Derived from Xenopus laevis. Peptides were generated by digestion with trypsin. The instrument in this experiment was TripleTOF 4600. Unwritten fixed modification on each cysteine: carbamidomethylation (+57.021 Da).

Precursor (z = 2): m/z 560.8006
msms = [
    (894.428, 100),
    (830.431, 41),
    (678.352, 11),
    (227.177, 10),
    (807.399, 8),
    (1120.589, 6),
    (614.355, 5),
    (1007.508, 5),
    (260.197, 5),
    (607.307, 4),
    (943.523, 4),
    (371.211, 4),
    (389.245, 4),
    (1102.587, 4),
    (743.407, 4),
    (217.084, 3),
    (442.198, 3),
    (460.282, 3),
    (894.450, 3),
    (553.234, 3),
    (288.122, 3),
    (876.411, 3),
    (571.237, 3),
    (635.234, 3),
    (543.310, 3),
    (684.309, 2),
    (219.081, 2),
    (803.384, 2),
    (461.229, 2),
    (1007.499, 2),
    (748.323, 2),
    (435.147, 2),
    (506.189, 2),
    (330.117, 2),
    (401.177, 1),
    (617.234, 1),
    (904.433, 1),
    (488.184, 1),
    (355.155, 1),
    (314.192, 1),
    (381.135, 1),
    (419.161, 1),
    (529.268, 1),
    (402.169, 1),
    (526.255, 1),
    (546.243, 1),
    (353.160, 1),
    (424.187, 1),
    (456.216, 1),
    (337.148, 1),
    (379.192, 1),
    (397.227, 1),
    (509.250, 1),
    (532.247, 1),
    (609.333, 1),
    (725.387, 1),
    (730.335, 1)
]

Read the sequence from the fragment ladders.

Precursor m/z = 560.8006, charge = 2+, neutral mass = 1119.587 Da.

y ions read from the C-terminal end; the starting point is water plus a proton (19.018):
y2 260.197: +241.179 = possibly K + L/I (order not shown)
y3 389.245: +129.048 = E
y4 460.282: +71.037 = A
y5 607.307: +147.025 = M(+15.99)
y6 678.352: +71.045 = A
y7 807.399: +129.047 = E
y8 894.428: +87.029 = S
y9 1007.508: +113.080 = L/I
Subtracting the last y ion from MH+: 113.09 = L/I

Reading, N- to C-terminus: LLSEAM(ox)AE(241.179 Da) (unresolved stretches are given as masses). L stands for leucine or isoleucine, which have the same mass.

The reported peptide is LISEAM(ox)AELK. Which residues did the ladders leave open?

LK accounts for the 241.179 gap (calc. 241.179).
Total: 1119.585 Da calculated, 1119.587 Da from the precursor.

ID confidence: very strong
Fragment annotation: int. SE 217.084 | int. AM(ox) 219.081 | b2 227.177 | y2 260.197 | int. SEA 288.122 | y3 389.245 | int. EAM(ox)A 419.161 | y4 460.282 | y5 607.307 | y6-CH4SO 614.355 | y6 678.352 | y7 807.399 | y8-CH4SO 830.431 | y8-H2O 876.411 | y8 894.428 | y9 1007.508